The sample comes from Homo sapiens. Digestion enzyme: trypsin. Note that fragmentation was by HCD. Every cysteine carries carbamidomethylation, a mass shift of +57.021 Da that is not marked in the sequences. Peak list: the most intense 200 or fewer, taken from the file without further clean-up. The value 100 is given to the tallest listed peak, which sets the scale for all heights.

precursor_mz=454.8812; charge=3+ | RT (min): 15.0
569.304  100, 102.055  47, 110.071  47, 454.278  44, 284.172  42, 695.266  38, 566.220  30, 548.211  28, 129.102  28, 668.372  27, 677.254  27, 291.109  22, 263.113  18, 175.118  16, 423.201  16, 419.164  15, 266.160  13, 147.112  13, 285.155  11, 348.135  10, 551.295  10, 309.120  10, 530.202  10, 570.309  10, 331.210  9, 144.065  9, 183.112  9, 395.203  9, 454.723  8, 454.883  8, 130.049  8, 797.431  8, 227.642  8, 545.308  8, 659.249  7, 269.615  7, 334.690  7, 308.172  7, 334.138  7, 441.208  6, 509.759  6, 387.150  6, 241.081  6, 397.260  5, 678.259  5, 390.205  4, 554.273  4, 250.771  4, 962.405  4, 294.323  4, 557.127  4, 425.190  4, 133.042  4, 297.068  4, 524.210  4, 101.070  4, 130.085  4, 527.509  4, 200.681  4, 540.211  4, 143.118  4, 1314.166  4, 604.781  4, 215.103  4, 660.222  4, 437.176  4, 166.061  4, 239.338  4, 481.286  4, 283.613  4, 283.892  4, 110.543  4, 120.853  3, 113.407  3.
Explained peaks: 147.11 y1+ +K; 284.17 y2+ +H; 397.26 y3+ +L; 227.64 y4++ +G; 569.30 y5+ +D; 285.16 y5++; 668.37 y6+ +V; 334.69 y6++; 309.12 b2+ +(ac)-EH; 437.18 b3+ +Q; 566.22 b4+ +E; 283.61 b4++; 695.27 b5+ +E; 348.14 b5++; 129.10 y1-H2O+; 130.09 y1-NH3+; 266.16 y2-H2O+; 551.30 y5-H2O+; 390.21 y7-H2O++; 291.11 b2-H2O+; 419.16 b3-H2O+; 548.21 b4-H2O+; 677.25 b5-H2O+; 144.07 a1+; 454.88 precursor+++; 215.10 VD internal; 308.17 GLH internal; 387.15 QEE internal; 423.20 DGLH internal; 524.21 HQEE internal; 101.07 Q immonium; 102.06 E immonium; 110.07 H immonium; 570.31 y5+ isotope; 678.26 b5-H2O+ isotope
Best candidate: (ac)-EHQEEVDGLHK (secure, 99%)
Modifications: acetylation on the N-terminus
Elemental formula: C57H87N17O22
Precursor mass error: +0.4 ppm
Share of listed intensity explained: 70%
Cleavages seen: 9 of 10
Order not fixed by the main ion series: E1-H2